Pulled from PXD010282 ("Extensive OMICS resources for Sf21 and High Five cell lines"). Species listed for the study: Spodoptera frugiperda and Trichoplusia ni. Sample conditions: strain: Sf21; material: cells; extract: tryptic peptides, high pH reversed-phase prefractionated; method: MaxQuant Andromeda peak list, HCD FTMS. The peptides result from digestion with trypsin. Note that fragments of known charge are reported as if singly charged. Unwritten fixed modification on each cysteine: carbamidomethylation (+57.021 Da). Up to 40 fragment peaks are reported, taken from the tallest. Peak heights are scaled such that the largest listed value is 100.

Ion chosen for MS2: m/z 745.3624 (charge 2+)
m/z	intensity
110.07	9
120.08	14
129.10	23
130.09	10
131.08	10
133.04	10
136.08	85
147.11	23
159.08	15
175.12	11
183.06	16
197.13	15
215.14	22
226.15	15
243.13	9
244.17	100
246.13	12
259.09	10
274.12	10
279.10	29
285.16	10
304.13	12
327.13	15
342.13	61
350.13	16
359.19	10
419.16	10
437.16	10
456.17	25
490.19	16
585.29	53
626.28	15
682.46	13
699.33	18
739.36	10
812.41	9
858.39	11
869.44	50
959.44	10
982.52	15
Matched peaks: 147.11 [y1], 244.17 [y2], 359.19 [y3], 585.29 [y5], 699.33 [y6], 812.41 [y7], 869.44 [y8], 982.52 [y9], 159.08 [b2], 437.16 [b4], 129.10 [y1-H2O], 130.09 [y1-NH3], 226.15 [y2-H2O], 304.13 [b3-H2O], 419.16 [b4-H2O], 490.19 [b5-H2O], 131.08 [a2], 279.10 [internal YD], 285.16 [internal GLN], 342.13 [internal PED], 350.13 [internal YDA], 456.17 [internal NPED], 136.08 [imm(Y)]
Possible sequences:
#1 GTYDAIGLNPEDPK: very strong, 99%
Theoretical neutral mass: 1488.7096 Da
Error: +0.4 ppm
Share of listed intensity explained: 75%
Bonds covered: 10 of 13
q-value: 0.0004
Observed mass: 1488.710 Da